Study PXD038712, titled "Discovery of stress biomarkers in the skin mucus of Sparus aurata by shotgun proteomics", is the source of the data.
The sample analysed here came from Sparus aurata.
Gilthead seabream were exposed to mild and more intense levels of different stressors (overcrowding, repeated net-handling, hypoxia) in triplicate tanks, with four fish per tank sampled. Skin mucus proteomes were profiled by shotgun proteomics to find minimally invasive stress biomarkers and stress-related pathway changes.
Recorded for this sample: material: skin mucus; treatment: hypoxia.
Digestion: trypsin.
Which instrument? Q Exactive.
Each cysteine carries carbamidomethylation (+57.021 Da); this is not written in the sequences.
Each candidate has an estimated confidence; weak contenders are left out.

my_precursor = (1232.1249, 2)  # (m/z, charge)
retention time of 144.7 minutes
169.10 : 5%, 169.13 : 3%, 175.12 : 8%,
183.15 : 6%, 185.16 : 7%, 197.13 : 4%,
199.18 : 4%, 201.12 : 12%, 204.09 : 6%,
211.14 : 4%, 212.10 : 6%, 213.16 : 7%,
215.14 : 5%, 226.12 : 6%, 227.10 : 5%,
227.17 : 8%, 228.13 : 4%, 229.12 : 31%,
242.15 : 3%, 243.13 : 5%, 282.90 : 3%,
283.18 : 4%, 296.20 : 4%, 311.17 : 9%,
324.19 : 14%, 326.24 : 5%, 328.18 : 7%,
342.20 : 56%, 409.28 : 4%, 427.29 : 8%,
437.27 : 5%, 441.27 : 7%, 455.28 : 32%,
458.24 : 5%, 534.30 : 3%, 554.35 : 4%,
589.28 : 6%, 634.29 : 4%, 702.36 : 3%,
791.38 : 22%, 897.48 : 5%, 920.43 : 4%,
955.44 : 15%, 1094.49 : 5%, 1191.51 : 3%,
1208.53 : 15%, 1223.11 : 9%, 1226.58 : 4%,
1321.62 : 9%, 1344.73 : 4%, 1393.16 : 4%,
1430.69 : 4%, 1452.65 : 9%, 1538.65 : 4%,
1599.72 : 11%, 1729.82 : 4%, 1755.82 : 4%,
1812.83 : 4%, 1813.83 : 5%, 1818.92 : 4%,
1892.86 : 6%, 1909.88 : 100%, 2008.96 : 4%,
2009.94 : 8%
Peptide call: EVLLVPGGVFMINSSEPCPYVR
ID confidence: near certain
Molecular formula: C111H175N27O32S2
Calculated monoisotopic mass: 2462.2338 Da
Precursor mass error: +0.6 ppm
Bonds covered: 15 of 21
Source protein: Kynurenine/alpha-aminoadipate aminotransferase, mitochondrial (AADAT, A0A671W152)
Protein's organism: Sparus aurata
Precursor neutral mass: 2462.235 Da
Fragment matches:
y1: 175.12
y4: 534.30
y6: 791.38
y7: 920.43
y9: 1094.49
y10: 1208.53
y11: 1321.62
y12: 1452.65
y13: 1599.72
y15: 1755.82
y16: 1812.83
y17: 1909.88
y17++: 955.44
y18: 2008.96
b2: 229.12
b3: 342.20
b4: 455.28
b5: 554.35
y10-NH3: 1191.51
y17-NH3: 1892.86
b3-H2O: 324.19
b4-H2O: 437.27
a2: 201.12
a4: 427.29
prec-H2O++: 1223.11
int VP-CO: 169.13
int VL-CO: 185.16
int VP: 197.13
int LL-CO: 199.18
int PGG: 212.10
int VL: 213.16
int EP: 227.10
int LL: 227.17
int IN: 228.13
int VPGG: 311.17
int VLL: 326.24
int PGGVF: 458.24
int PGGVFM: 589.28
y16 isotope: 1813.83